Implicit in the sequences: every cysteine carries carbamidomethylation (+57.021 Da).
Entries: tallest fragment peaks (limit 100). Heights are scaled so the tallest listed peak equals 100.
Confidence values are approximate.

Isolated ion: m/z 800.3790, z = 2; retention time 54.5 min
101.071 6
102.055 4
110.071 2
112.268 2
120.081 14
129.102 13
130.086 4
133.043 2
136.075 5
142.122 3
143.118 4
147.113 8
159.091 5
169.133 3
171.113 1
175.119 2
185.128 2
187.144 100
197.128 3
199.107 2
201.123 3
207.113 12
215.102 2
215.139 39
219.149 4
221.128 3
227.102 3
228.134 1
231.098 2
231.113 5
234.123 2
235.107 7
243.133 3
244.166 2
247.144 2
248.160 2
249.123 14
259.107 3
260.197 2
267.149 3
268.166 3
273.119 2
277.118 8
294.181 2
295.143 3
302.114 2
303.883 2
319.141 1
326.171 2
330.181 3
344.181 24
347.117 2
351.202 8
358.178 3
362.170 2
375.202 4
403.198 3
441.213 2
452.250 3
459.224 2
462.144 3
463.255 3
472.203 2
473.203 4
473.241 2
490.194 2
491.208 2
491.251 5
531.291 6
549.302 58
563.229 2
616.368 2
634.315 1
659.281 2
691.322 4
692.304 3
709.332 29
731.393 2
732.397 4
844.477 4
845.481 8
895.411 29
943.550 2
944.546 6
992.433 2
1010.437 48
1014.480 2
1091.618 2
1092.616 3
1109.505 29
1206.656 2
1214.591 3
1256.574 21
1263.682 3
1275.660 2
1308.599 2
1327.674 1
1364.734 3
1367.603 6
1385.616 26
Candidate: TIQ[+0.9840]FVDWCPTGFK
Confidence: near certain
Modifications: deamidation on Q3; Molecular formula: C75H106N16O21S; Calculated monoisotopic mass: 1598.7439 Da; Explained intensity: 76%; Cleavages seen: 11 of 12; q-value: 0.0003
Fragment annotation:
a2+	187.14
y5+	549.30
y8+	1010.44
b2+	215.14
y9+	1109.51
y7+	895.41
y6+	709.33
y11+	1385.62
b3+	344.18
y10+	1256.57
F immonium	120.08
int Q[+0.9840]F-CO	249.12
y1-H2O+	129.10
int Q[+0.9840]F	277.12
y1+	147.11
y3+	351.20
y11-H2O+	1367.60
y5-H2O+	531.29
b4+	491.25
W immonium	159.09
int FV-CO	219.15
y1-NH3+	130.09
y6-H2O+	691.32
y6-NH3+	692.30
int IQ[+0.9840]	243.13
int PTGF	403.20
y4+	452.25
b2-H2O+	197.13
int DWC	462.14
a4+	463.26
y2+	294.18
b3-H2O+	326.17
int PT	199.11
int FVD	362.17
int FV	247.14
int VD	215.10
int WC	347.12
int DW	302.11
y8-H2O+	992.43
b4-H2O+	473.24
C(cam) immonium	133.04
int PT-CO	171.11

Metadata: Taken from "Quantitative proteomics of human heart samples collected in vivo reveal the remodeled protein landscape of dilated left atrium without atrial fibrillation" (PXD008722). Origin (species): Homo sapiens. Experimental condition: material: right atrium biopsy; clinical group: mitral valve regurgitation; fraction: 2. Cleaved with trypsin. The spectra come from Q Exactive, and fragmentation was by HCD.